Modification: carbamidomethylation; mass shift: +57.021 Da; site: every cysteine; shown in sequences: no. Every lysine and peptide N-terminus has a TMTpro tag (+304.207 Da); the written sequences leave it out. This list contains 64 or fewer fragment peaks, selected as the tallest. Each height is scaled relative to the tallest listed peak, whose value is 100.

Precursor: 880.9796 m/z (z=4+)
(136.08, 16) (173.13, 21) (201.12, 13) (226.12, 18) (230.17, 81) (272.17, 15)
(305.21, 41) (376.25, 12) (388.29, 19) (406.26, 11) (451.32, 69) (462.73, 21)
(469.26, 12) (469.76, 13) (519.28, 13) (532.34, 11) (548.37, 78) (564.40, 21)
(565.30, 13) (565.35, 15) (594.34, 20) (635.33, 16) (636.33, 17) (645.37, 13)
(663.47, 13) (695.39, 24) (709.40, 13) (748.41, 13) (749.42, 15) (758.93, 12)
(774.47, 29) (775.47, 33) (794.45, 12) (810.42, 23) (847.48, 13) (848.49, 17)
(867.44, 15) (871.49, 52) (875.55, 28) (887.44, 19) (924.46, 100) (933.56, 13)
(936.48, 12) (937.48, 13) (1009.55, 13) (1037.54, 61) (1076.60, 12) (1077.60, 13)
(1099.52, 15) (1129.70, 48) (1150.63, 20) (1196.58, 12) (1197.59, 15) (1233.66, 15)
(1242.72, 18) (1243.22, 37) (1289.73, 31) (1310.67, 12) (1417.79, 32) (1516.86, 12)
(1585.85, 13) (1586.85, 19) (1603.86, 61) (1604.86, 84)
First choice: TSTTN(deam)GGILTVSIDNPGAVQCPVTQKPR
Confidence: 99%
Matched intensity: 39%; Bonds covered: 15 of 27; Source protein: UAP56-interacting factor (FYTTD1, Q96QD9); Residues the ladder does not order: S2-T3, T10-N15, P16-G17, P22-K26, P27-R28
Interpreted peaks:
272.17	y2
1129.70	y7
565.35	y7²⁺
1289.73	y8
645.37	y8²⁺
1417.79	y9
709.40	y9²⁺
1516.86	y10
758.93	y10²⁺
794.45	y11²⁺
871.49	y13²⁺
406.26	b1
594.34	b3
695.39	b4
810.42	b5
867.44	b6
924.46	b7
1037.54	b8
1150.63	b9
1233.66	b10-H2O
1009.55	a8
226.12	internal PGA
305.21	tag ion

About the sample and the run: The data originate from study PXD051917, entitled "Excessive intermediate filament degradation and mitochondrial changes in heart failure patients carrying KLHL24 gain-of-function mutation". Taxonomy: Homo sapiens. Peptides were generated by digestion with trypsin. Mass spectrometer: Orbitrap Exploris 480. Fragmentation method: HCD.